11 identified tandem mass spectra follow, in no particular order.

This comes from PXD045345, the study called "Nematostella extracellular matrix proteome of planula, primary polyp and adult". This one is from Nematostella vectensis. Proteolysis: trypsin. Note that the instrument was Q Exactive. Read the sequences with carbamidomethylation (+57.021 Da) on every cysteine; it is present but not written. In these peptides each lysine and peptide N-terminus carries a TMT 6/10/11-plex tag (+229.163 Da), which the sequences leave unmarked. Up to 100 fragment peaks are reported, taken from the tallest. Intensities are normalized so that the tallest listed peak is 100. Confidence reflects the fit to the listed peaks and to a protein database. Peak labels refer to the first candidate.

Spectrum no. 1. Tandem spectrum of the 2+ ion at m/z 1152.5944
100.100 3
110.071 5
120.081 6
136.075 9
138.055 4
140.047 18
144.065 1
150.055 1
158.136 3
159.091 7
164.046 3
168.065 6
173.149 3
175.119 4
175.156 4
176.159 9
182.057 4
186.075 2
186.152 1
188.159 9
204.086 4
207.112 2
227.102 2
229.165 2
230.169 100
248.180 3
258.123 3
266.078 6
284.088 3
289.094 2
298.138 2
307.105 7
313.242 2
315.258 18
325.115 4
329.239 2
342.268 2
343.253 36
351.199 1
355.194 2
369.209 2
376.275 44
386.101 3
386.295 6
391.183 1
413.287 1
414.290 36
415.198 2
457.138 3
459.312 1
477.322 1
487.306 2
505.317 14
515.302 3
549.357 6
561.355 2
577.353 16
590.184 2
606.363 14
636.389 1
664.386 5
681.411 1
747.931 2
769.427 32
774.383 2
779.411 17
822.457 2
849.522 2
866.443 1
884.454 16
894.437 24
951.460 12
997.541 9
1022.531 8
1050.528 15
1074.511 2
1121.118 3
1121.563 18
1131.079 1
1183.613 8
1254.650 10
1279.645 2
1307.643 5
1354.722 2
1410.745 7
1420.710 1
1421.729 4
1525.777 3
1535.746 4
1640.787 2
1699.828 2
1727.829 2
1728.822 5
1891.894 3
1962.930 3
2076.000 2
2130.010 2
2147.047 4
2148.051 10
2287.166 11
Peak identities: 376.275 y1, 505.317 y2, 606.363 y3, 769.427 y4, 884.454 y5, 997.541 y6, 1183.613 y7, 1254.650 y8, 1410.745 y10, 1525.777 y11, 1640.787 y12, 1727.829 y13, 343.253 b1, 414.290 b2, 577.353 b3, 664.386 b4, 779.411 b5, 894.437 b6, 951.460 b7, 1050.528 b8, 1121.563 b9, 1307.643 b10, 1535.746 b12, 487.306 y2-H2O, 866.443 y5-H2O, 315.258 a1, 386.295 a2, 549.357 a3, 636.389 a4, 1022.531 a8, 1279.645 a10, 258.123 int. AW, 415.198 int. WID, 136.075 imm Y, 159.091 imm W, 230.169 intact tag, 1728.822 y13 isotope
First choice: LAYSDDGVAWIDYTEK [99%]
Protein: Macrophage mannose receptor 1-like (NEMVEDRAFT_v1g238062, A7RGE1)
Residues the ladder does not order: none

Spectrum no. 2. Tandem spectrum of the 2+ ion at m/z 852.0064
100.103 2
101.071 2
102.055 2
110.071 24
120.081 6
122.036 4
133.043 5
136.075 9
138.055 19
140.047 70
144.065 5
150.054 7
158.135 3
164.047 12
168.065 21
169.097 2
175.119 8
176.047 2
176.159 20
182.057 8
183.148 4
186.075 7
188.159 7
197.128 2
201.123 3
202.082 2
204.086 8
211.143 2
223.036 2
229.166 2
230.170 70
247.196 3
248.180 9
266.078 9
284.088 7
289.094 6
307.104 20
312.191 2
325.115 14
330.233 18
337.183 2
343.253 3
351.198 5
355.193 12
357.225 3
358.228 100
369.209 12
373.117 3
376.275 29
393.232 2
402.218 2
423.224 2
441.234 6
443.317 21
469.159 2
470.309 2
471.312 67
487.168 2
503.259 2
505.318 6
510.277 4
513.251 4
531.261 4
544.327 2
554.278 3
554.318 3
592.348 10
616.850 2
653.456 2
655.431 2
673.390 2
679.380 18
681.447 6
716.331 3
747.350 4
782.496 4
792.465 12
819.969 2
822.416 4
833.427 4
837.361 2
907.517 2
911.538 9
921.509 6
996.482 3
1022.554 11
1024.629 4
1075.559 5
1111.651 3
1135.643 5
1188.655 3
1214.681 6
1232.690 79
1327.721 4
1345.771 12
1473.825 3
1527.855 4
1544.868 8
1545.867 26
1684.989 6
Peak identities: 376.275 y1, 505.318 y2, 592.348 y3, 679.380 y4, 792.465 y5, 921.509 y6, 1022.554 y7, 1135.643 y8, 1232.690 y9, 616.850 y9++, 1345.771 y10, 673.390 y10++, 358.228 b1, 471.312 b2, 681.447 b4, 782.496 b5, 911.538 b6, 1024.629 b7, 1111.651 b8, 1327.721 b10, 1214.681 y9-H2O, 330.233 a1, 443.317 a2, 653.456 a4, 183.148 int. IP-CO, 201.123 int. IS, 211.143 int. IP, 312.191 int. PLT, 441.234 int. PLTE, 554.318 int. PLTEI, 101.071 imm Q, 102.055 imm E, 230.170 intact tag
First choice: QIPLTEISSEK [99%]
Protein: Tetratricopeptide repeat protein 7 N-terminal domain-containing protein (NEMVEDRAFT_v1g186808, A7S813)
Residues the ladder does not order: none

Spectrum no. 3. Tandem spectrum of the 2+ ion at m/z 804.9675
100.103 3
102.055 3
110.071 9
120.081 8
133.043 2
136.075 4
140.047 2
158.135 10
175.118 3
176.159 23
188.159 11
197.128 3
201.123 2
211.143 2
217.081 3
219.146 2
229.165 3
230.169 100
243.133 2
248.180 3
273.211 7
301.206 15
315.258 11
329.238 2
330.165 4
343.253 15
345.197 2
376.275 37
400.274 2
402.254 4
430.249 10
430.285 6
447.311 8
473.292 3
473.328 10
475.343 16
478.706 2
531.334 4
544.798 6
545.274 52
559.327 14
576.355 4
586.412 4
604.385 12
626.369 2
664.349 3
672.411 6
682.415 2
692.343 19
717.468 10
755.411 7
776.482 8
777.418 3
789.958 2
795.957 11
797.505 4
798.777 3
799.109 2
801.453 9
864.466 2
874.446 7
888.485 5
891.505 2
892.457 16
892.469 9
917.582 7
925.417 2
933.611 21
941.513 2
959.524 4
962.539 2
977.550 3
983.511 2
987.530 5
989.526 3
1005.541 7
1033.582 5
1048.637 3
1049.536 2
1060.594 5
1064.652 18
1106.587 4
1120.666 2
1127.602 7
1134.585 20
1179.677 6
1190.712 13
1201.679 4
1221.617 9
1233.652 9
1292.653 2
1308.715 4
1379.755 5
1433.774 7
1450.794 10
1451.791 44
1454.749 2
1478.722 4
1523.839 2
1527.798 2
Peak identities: 376.275 y1, 475.343 y2, 604.385 y3, 717.468 y4, 917.582 y6, 1064.652 y7, 1179.677 y8, 1308.715 y9, 301.206 b1, 430.249 b2, 545.274 b3, 692.343 b4, 892.457 b6, 1005.541 b7, 1134.585 b8, 1233.652 b9, 874.446 b6-H2O, 987.530 b7-H2O, 273.211 a1, 402.254 a2, 664.349 a4, 864.466 a6, 977.550 a7, 1106.587 a8, 795.957 prec-H2O++, 330.165 int. SLE, 102.055 imm E, 120.081 imm F, 230.169 intact tag
First choice: AEDFLSLEVK [99%]
Protein: SAFB-like transcription modulator (NEMVEDRAFT_v1g244062, A7SAZ9)
Residues the ladder does not order: L5-S6

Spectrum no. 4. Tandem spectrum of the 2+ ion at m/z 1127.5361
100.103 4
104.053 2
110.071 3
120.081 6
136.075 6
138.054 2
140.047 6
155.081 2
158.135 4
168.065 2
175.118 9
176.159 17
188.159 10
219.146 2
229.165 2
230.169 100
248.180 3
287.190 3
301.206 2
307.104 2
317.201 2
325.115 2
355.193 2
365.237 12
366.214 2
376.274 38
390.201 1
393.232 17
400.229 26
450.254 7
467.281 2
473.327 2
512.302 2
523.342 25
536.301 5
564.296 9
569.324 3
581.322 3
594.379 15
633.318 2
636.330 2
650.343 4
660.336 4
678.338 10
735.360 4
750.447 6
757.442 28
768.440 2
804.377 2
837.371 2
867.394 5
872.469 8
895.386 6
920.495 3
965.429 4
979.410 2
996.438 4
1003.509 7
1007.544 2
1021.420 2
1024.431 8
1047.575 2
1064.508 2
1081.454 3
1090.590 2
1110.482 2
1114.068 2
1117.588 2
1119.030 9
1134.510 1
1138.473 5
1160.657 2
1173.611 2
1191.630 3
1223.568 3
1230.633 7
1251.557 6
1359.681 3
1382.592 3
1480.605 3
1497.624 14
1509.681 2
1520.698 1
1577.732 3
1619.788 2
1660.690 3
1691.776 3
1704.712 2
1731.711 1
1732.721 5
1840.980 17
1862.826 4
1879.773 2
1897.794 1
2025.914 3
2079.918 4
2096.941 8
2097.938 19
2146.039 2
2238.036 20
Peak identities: 376.274 y1, 523.342 y2, 594.379 y3, 757.442 y4, 872.469 y5, 1003.509 y6, 1173.611 y8, 1230.633 y9, 1359.681 y10, 393.232 b1, 450.254 b2, 564.296 b3, 678.338 b4, 735.360 b5, 895.386 b6, 1024.431 b7, 1081.454 b8, 1138.473 b9, 1251.557 b10, 1382.592 b11, 1497.624 b12, 1660.690 b13, 1731.711 b14, 837.371 y13-NH3++, 1480.605 b12-NH3, 365.237 a1, 536.301 a3, 650.343 a4, 867.394 a6, 996.438 a7, 1110.482 a9, 1223.568 a10, 1119.030 prec-NH3++, 104.053 imm M, 120.081 imm F, 136.075 imm Y, 230.169 intact tag
First choice: YGNNGCEGGLMDYAFK [99%]
Protein: Cathepsin L (NEMVEDRAFT_v1g180651, A7RPY5)
Residues the ladder does not order: none

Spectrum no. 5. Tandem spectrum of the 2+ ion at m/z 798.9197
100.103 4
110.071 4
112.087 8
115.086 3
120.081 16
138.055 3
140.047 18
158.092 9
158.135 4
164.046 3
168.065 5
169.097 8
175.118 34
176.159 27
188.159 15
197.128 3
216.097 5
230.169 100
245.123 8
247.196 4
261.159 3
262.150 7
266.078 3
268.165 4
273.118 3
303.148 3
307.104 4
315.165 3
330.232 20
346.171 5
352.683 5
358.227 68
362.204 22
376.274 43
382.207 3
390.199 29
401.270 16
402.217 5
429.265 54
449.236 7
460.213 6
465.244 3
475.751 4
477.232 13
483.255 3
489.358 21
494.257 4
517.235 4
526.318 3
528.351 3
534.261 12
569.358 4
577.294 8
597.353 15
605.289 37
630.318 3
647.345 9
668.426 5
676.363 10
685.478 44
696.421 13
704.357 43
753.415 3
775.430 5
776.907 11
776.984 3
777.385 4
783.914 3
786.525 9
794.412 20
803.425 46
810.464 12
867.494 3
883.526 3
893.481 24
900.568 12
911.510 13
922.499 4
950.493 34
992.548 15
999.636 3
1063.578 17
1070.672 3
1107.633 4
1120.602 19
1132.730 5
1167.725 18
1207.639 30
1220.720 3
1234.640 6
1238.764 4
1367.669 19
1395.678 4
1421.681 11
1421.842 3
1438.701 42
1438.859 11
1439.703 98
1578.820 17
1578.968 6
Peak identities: 175.118 y1, 262.150 y2, 534.261 y5, 647.345 y6, 794.412 y7, 893.481 y8, 992.548 y9, 1207.639 y11, 390.199 b1, 477.232 b2, 605.289 b3, 704.357 b4, 803.425 b5, 950.493 b6, 1063.578 b7, 1120.602 b8, 1234.640 b9, 158.092 y1-NH3, 245.123 y2-NH3, 346.171 y3-NH3, 460.213 y4-NH3, 517.235 y5-NH3, 630.318 y6-NH3, 777.385 y7-NH3, 362.204 a1, 449.236 a2, 577.294 a3, 676.363 a4, 775.430 a5, 922.499 a6, 273.118 int. GNT, 315.165 int. SQV, 112.087 imm R-NH3, 120.081 imm F, 230.169 intact tag
First choice: CSQVVFLGNTSR [99%]
Protein: Coronin (NEMVEDRAFT_v1g206544, A7S473)
Residues the ladder does not order: none

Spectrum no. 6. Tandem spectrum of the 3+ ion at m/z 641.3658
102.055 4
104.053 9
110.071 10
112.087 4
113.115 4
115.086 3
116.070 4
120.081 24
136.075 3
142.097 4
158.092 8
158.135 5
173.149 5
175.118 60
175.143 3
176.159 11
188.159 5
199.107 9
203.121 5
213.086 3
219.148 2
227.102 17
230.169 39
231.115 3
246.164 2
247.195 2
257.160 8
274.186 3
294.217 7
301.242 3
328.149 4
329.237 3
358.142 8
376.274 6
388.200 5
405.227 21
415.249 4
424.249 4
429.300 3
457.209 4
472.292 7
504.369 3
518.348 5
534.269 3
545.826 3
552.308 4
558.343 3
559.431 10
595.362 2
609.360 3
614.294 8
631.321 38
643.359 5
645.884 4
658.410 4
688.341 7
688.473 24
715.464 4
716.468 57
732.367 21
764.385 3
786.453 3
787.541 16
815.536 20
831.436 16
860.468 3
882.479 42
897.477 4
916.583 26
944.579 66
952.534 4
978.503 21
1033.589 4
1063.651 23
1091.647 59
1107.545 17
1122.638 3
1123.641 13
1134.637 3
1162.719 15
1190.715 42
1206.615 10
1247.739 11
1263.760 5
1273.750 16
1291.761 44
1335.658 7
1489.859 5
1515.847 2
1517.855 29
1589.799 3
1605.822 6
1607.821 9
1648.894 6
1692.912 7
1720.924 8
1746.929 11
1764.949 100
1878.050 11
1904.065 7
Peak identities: 175.118 y1, 274.186 y2, 405.227 y3, 534.269 y4, 631.321 y5, 732.367 y6, 831.436 y7, 978.503 y8, 1107.545 y9, 1206.615 y10, 1335.658 y11, 294.217 b1++, 716.468 b2, 815.536 b3, 944.579 b4, 1091.647 b5, 1190.715 b6, 1291.761 b7, 1517.855 b9, 1648.894 b10, 158.092 y1-NH3, 257.160 y2-NH3, 388.200 y3-NH3, 614.294 y5-NH3, 1273.750 b7-H2O, 559.431 a1, 688.473 a2, 787.541 a3, 916.583 a4, 1063.651 a5, 1162.719 a6, 1263.760 a7, 1489.859 a9, 199.107 int. TP, 203.121 int. MV-CO, 227.102 int. PE, 231.115 int. MV, 328.149 int. TPE, 358.142 int. PEM, 457.209 int. PEMV, 102.055 imm E, 104.053 imm M, 112.087 imm R-NH3, 120.081 imm F, 230.169 intact tag
First choice: KEVEFVTPEMVR [99%]
Protein: Peroxisomal multifunctional enzyme type 2 (NEMVEDRAFT_v1g217427, A7STV7)
Residues the ladder does not order: none

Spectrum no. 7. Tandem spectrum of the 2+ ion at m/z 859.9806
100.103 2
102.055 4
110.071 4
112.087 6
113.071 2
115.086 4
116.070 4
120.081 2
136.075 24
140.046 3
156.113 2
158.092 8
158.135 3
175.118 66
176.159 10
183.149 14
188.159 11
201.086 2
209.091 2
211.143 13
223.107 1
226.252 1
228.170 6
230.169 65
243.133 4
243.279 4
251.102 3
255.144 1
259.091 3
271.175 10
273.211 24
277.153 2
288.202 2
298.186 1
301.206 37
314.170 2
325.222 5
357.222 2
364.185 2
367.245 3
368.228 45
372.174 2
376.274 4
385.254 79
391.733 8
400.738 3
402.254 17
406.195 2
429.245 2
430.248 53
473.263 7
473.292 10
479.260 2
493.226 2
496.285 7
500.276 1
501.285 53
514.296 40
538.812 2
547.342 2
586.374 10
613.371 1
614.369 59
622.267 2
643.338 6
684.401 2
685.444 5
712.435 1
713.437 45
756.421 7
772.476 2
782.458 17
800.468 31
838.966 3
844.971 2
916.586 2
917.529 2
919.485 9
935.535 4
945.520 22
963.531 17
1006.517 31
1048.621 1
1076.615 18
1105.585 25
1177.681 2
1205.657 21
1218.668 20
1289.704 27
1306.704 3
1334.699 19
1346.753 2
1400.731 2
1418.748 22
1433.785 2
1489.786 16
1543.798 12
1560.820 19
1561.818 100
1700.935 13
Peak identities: 175.118 y1, 288.202 y2, 385.254 y3, 514.296 y4, 643.338 y5, 756.421 y6, 919.485 y7, 1006.517 y8, 1105.585 y9, 1218.668 y10, 1289.704 y11, 1418.748 y12, 301.206 b1, 430.248 b2, 501.285 b3, 614.369 b4, 713.437 b5, 800.468 b6, 963.531 b7, 1076.615 b8, 1205.657 b9, 1334.699 b10, 158.092 y1-NH3, 271.175 y2-NH3, 367.245 y3-H2O, 368.228 y3-NH3, 496.285 y4-H2O, 1400.731 y12-H2O, 782.458 b6-H2O, 945.520 b7-H2O, 273.211 a1, 402.254 a2, 473.292 a3, 586.374 a4, 685.444 a5, 772.476 a6, 935.535 a7, 1048.621 a8, 1306.704 a10, 183.149 int. PL-CO, 201.086 int. EA, 211.143 int. PL, 223.107 int. SY-CO, 243.133 int. LE, 251.102 int. SY, 259.091 int. EE, 277.153 int. YL, 314.170 int. EAL, 364.185 int. SYL, 372.174 int. LEE, 406.195 int. YLE, 493.226 int. SYLE, 102.055 imm E, 112.087 imm R-NH3, 136.075 imm Y, 230.169 intact tag
First choice: AEALVSYLEEPLR [99%]
Protein: Roadblock/LAMTOR2 domain-containing protein (NEMVEDRAFT_v1g233061, A7SDX4)
Residues the ladder does not order: none

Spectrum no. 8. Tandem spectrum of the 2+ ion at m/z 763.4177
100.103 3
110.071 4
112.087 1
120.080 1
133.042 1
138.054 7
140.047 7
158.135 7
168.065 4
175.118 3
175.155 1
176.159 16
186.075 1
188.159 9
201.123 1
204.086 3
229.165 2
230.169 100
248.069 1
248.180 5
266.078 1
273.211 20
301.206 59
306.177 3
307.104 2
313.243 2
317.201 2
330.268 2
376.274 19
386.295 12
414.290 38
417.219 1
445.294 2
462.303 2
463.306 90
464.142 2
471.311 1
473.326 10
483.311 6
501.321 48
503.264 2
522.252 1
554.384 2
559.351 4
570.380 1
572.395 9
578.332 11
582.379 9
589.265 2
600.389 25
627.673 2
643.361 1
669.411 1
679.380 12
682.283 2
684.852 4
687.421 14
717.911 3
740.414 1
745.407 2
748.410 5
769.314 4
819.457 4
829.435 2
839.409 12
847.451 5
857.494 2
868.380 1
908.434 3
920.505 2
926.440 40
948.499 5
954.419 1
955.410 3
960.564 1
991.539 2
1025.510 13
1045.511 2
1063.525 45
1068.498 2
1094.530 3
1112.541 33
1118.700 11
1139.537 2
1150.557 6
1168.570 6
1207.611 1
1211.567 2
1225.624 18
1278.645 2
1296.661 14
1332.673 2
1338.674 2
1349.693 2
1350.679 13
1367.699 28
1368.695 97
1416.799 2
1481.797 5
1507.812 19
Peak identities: 376.274 y1, 463.306 y2, 578.332 y3, 679.380 y4, 839.409 y5, 926.440 y6, 1025.510 y7, 1112.541 y8, 1225.624 y9, 301.206 b1, 414.290 b2, 501.321 b3, 600.389 b4, 687.421 b5, 847.451 b6, 948.499 b7, 1063.525 b8, 1150.557 b9, 445.294 y2-H2O, 908.434 y6-H2O, 1094.530 y8-H2O, 1207.611 y9-H2O, 483.311 b3-H2O, 582.379 b4-H2O, 669.411 b5-H2O, 829.435 b6-H2O, 1045.511 b8-H2O, 273.211 a1, 386.295 a2, 473.326 a3, 572.395 a4, 819.457 a6, 920.505 a7, 201.123 int. LS, 248.069 int. SC, 464.142 int. SCTD, 133.042 imm C(cam), 230.169 intact tag
First choice: ALSVSCTDSK [99%]
Protein: Orn/DAP/Arg decarboxylase 2 N-terminal domain-containing protein (NEMVEDRAFT_v1g237274, A7SHW6)
Residues the ladder does not order: none

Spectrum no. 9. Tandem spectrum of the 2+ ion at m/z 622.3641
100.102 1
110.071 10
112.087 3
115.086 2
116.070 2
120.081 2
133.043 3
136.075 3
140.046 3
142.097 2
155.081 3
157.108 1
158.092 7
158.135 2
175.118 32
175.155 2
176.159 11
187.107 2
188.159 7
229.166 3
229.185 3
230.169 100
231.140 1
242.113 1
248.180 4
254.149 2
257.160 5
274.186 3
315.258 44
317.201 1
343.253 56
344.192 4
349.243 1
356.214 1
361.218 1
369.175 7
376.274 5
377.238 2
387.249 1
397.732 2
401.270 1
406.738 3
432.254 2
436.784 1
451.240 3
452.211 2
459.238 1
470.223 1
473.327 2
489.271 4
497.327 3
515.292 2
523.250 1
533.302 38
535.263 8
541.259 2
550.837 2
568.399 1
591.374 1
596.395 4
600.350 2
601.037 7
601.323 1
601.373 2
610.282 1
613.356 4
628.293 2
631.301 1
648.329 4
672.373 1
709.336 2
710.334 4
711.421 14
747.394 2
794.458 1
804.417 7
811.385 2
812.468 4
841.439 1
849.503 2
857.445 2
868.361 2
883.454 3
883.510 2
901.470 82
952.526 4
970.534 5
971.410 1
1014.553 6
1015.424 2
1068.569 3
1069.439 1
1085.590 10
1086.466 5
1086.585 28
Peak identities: 175.118 y1, 274.186 y2, 361.218 y3, 432.254 y4, 533.302 y5, 648.329 y6, 747.394 y7, 804.417 y8, 901.470 y9, 451.240 y9++, 343.253 b1, 497.327 b3, 596.395 b4, 711.421 b5, 812.468 b6, 883.510 b7, 970.534 b8, 157.108 y1-H2O, 158.092 y1-NH3, 257.160 y2-NH3, 344.192 y3-NH3, 515.292 y5-H2O, 631.301 y6-NH3, 883.454 y9-H2O, 794.458 b6-H2O, 952.526 b8-H2O, 315.258 a1, 568.399 a4, 613.356 prec-H2O++, 155.081 int. PG, 187.107 int. SV, 254.149 int. PGV, 369.175 int. PGVD, 470.223 int. PGVDT, 541.259 int. PGVDTA, 112.087 imm R-NH3, 230.169 intact tag
First choice: LPGVDTASVR [99%]
Protein: Transmembrane protein 117 (NEMVEDRAFT_v1g11324, A7SPY0)
Residues the ladder does not order: none

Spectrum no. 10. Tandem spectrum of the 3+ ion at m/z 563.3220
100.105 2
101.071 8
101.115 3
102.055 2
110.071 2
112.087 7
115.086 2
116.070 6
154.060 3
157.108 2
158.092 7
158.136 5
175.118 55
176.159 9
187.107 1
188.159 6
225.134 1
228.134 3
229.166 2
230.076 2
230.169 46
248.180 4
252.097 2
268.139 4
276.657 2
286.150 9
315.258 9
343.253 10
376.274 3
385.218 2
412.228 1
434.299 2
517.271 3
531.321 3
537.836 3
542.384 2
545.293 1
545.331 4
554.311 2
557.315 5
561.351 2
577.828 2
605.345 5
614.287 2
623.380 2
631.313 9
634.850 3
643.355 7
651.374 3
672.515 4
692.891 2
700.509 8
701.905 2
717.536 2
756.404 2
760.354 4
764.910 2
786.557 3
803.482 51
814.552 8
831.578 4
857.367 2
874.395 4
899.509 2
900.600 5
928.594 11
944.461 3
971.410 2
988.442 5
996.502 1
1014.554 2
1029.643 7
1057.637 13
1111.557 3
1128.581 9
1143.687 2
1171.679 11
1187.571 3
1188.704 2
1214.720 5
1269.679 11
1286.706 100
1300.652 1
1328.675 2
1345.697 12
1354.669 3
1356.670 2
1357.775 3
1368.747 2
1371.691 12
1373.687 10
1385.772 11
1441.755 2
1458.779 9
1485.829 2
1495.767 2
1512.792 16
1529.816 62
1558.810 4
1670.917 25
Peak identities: 175.118 y1, 517.271 y4, 631.313 y5, 760.354 y6, 874.395 y7, 988.442 y8, 1345.697 y9, 343.253 b1, 700.509 b2, 814.552 b3, 928.594 b4, 1057.637 b5, 1171.679 b6, 1286.706 b7, 1385.772 b8, 157.108 y1-H2O, 158.092 y1-NH3, 286.150 y2-NH3, 385.218 y3-NH3, 614.287 y5-NH3, 857.367 y7-NH3, 971.410 y8-NH3, 1328.675 y9-NH3, 577.828 b6-NH3++, 1269.679 b7-NH3, 634.850 b7-H2O++, 1368.747 b8-NH3, 315.258 a1, 672.515 a2, 786.557 a3, 900.600 a4, 1029.643 a5, 1143.687 a6, 1357.775 a8, 557.315 prec-H2O+++, 228.134 int. VQ, 230.076 int. ND, 101.071 imm Q, 102.055 imm E, 112.087 imm R-NH3, 230.169 intact tag
First choice: IKNNENDVQR [99%]
Protein: Uncharacterized protein (NEMVEDRAFT_v1g233305, A7SK16)
Residues the ladder does not order: none

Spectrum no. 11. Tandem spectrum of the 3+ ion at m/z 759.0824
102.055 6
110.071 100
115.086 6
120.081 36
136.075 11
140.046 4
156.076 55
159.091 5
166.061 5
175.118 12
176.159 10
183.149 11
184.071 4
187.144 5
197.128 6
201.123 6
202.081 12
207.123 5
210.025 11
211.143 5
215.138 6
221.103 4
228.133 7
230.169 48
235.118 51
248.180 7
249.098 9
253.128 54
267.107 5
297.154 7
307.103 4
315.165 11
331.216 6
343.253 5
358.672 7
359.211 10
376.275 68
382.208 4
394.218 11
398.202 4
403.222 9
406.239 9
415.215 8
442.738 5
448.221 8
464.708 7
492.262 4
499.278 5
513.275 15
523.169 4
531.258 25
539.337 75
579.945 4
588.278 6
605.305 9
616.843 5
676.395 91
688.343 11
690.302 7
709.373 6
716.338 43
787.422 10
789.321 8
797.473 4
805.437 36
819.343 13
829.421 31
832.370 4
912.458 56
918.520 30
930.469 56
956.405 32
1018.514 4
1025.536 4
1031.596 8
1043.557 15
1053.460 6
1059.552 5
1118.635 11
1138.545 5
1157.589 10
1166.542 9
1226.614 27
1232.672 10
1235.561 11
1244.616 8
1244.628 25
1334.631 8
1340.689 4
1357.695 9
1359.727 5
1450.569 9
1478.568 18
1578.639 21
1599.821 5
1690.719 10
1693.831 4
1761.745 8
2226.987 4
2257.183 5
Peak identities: 376.275 y1, 539.337 y2, 676.395 y3, 805.437 y4, 403.222 y4++, 918.520 y5, 1031.596 y6, 1118.635 y7, 1232.672 y8, 616.843 y8++, 359.211 b1, 531.258 b3, 588.278 b4, 716.338 b5, 829.421 b6, 930.469 b7, 1043.557 b8, 1157.589 b9, 1244.628 b10, 1599.821 b13, 787.422 y4-H2O, 394.218 y4-H2O++, 912.458 b7-H2O, 1025.536 b8-H2O, 1226.614 b10-H2O, 1340.689 b11-NH3, 331.216 a1, 688.343 a5, 184.071 int. NS-H2O, 187.144 int. LT-CO, 197.128 int. LT-H2O, 201.123 int. SL, 202.081 int. NS, 215.138 int. LT, 228.133 int. LN, 249.098 int. EH-H2O, 267.107 int. EH, 297.154 int. LNS-H2O, 315.165 int. LNS, 102.055 imm E, 110.071 imm H, 136.075 imm Y, 230.169 intact tag
First choice: EGDGQLTLNSLIEHYK [99%]
Protein: JmjC domain-containing protein (NEMVEDRAFT_v1g244906, A7SFI3)
Residues the ladder does not order: G2-D3